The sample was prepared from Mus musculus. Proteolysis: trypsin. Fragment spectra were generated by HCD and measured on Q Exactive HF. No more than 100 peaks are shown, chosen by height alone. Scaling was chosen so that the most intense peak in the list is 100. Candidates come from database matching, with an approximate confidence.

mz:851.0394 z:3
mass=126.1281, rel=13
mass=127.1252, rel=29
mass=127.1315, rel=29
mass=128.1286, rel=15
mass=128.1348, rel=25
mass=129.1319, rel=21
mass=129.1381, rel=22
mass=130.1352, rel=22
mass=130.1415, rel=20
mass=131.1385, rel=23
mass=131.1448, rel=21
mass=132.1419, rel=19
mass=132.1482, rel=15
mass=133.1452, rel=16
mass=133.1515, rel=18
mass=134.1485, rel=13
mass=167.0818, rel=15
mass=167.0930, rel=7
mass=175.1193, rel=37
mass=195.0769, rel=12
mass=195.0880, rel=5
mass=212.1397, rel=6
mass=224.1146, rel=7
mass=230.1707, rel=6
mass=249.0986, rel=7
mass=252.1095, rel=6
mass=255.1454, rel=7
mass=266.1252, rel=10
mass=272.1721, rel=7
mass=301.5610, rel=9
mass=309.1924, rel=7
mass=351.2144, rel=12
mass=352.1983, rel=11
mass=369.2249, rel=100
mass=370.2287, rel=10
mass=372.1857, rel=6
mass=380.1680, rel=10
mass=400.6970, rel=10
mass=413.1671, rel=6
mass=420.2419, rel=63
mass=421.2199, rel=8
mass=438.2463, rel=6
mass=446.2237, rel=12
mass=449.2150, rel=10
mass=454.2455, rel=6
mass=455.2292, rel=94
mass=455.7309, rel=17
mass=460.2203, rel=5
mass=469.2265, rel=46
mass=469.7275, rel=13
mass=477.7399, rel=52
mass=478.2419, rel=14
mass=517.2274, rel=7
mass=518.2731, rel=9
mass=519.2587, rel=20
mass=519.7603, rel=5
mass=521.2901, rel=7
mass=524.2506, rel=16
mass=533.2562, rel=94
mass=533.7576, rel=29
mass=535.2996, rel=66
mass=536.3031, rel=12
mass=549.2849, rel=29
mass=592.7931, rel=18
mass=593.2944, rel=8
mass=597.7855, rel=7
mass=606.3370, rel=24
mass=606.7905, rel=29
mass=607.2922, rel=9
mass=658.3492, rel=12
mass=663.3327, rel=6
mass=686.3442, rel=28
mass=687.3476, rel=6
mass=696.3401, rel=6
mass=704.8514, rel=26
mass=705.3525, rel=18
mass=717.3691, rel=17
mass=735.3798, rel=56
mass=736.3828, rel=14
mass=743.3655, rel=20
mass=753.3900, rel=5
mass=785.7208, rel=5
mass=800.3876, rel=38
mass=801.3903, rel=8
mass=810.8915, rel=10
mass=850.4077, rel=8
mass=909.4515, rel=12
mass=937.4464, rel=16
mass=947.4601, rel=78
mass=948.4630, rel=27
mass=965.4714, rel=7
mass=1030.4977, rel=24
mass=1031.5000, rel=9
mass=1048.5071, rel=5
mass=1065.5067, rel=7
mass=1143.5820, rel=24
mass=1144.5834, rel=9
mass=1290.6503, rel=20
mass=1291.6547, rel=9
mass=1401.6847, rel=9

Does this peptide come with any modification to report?
Yes, this peptide carries a TMTpro tag on the N-terminus, phosphorylation on T10 and phosphorylation on S16.

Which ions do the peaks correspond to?
126.13 [tag reporter], 127.13 [tag reporter], 127.13 [tag reporter], 128.13 [tag reporter], 128.13 [tag reporter], 129.13 [tag reporter], 129.14 [tag reporter], 130.14 [tag reporter], 130.14 [tag reporter], 131.14 [tag reporter], 131.14 [tag reporter], 132.14 [tag reporter], 132.15 [tag reporter], 133.15 [tag reporter], 133.15 [tag reporter], 134.15 [tag reporter], 167.09 [int. HG-CO], 175.12 [y1], 195.09 [int. HG], 252.11 [int. HGG], 255.15 [y2-NH3], 266.13 [int. HQ], 272.17 [y2], 351.21 [y3-H2O], 352.20 [y3-NH3], 369.22 [y3], 370.23 [y3 M+1], 372.19 [b4(2+)], 380.17 [int. GGHQ], 400.70 [b5(2+)], 413.17 [int. PDEA], 420.24 [b1], 438.25 [y4-H3PO4], 460.22 [b6-H2O(2+)], 469.23 [b6(2+)], 469.73 [b6(2+) M+1], 521.29 [a2], 524.25 [b7-H2O(2+)], 533.26 [b7(2+)], 533.76 [b7(2+) M+1], 535.30 [y5-H3PO4], 536.30 [y5-H3PO4 M+1], 549.28 [b2], 597.79 [b8-H2O(2+)], 606.34 [y6-H3PO4], 606.79 [b8(2+)], 607.29 [b8(2+) M+1], 658.35 [a3], 663.33 [b9(2+)], 686.34 [b3], 687.35 [b3 M+1], 704.85 [b10-H3PO4(2+)], 705.35 [b10-H3PO4(2+) M+1], 735.38 [y7-H3PO4], 736.38 [y7-H3PO4 M+1], 743.37 [b4], 800.39 [b5], 801.39 [b5 M+1], 810.89 [b12-H3PO4(2+)], 909.45 [a6], 937.45 [b6], 947.46 [y9-H3PO4], 948.46 [y9-H3PO4 M+1], 1065.51 [b7]

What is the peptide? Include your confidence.
(+304.21)-DEHGGHQFLT(+79.97)PDEAPS(+79.97)PPR
ID confidence: firm, 99%
Other contenders: nothing close

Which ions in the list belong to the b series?
b1, b2, b3, b4, b5, b6, b7, b8 and b9.

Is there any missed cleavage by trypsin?
Missed cleavages: none.

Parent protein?
Palmitoyltransferase ZDHHC14 (Zdhhc14, Q8BQQ1), residues 432 to 450.

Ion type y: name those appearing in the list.
y1, y2 and y3.